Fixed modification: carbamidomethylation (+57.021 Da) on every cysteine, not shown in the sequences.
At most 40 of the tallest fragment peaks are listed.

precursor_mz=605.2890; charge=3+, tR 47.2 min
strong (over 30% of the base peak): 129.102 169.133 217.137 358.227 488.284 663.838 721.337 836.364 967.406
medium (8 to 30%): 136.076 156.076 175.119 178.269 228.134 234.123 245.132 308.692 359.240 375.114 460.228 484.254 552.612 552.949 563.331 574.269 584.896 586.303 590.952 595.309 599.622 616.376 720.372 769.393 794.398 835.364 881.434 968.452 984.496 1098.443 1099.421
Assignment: (+43.01)-DDTLHETEDVKEAIR (0.75) or none of these (0.25)
Annotated peaks:
mz,ion
175.119,y1
308.692,y5++
358.227,y6++
359.240,y3
375.114,b3
488.284,y4
552.612,y14+++
552.949,y14+++ isotope
586.303,y10-H2O++
595.309,y10++
599.622,precursor-NH3+++
616.376,y5
663.838,y11++
720.372,y12++
1099.421,b9

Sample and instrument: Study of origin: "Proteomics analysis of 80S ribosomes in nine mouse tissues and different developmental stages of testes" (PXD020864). The sample comes from Mus musculus. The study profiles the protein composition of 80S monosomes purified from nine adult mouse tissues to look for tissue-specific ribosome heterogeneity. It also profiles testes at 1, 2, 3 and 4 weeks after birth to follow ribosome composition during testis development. Sample details: material: kidney; time: adult; extract: 80S ribosome (monosome) proteins. Digestion was done with trypsin. The spectra come from Orbitrap Fusion Lumos, and fragmentation was by HCD.